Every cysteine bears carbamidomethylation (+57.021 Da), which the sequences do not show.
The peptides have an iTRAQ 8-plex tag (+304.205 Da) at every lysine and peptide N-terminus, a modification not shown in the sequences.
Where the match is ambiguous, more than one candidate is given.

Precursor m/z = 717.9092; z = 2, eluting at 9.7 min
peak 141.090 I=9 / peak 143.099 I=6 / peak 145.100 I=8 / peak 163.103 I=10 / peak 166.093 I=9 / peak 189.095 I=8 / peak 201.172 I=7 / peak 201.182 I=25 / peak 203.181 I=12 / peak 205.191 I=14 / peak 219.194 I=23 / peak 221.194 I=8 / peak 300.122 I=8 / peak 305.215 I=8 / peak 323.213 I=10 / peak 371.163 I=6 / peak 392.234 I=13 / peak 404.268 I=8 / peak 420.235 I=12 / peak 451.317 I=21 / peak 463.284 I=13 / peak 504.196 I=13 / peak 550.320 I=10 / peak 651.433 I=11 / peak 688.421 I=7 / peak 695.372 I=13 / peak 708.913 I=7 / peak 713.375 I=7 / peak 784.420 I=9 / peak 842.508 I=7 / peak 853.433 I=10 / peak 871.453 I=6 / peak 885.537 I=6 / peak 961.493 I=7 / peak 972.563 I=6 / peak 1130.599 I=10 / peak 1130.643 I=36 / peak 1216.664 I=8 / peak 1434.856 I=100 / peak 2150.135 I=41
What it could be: {"SASYASLK": "99%"}
Elemental formula: C50[13C]14H107N15[15N]2O19
Mass error: -21.0 ppm
Bonds covered: 6 of 7
Order taken from the database: S1-A2
Marked peaks:
peak 141.090 I=9 ? / peak 143.099 I=6 ? / peak 145.100 I=8 ? / peak 163.103 I=10 ? / peak 166.093 I=9 ? / peak 189.095 I=8 ? / peak 201.172 I=7 ? / peak 201.182 I=25 ? / peak 203.181 I=12 ? / peak 205.191 I=14 ? / peak 219.194 I=23 ? / peak 221.194 I=8 ? / peak 300.122 I=8 ? / peak 305.215 I=8 tag ion / peak 323.213 I=10 ? / peak 371.163 I=6 ? / peak 392.234 I=13 ? / peak 404.268 I=8 ? / peak 420.235 I=12 ? / peak 451.317 I=21 y(1) / peak 463.284 I=13 b(2) / peak 504.196 I=13 ? / peak 550.320 I=10 b(3) / peak 651.433 I=11 y(3) / peak 688.421 I=7 ? / peak 695.372 I=13 b(4)-H2O / peak 708.913 I=7 p-H2O++ / peak 713.375 I=7 b(4) / peak 784.420 I=9 b(5) / peak 842.508 I=7 ? / peak 853.433 I=10 b(6)-H2O / peak 871.453 I=6 b(6) / peak 885.537 I=6 y(5) / peak 961.493 I=7 ? / peak 972.563 I=6 y(6) / peak 1130.599 I=10 ? / peak 1130.643 I=36 ? / peak 1216.664 I=8 ? / peak 1434.856 I=100 ? / peak 2150.135 I=41 ?

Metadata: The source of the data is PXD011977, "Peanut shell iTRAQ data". The sample derives from Arachis hypogaea. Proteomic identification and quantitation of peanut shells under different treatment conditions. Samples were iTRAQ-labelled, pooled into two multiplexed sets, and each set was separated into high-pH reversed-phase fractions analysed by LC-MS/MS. Sample conditions: run type: fraction series; material: shell; extract: high-pH reversed-phase peptide fraction; itraq channels: mixed treatment conditions. Proteolysis: trypsin. Acquisition instrument: TripleTOF 5600.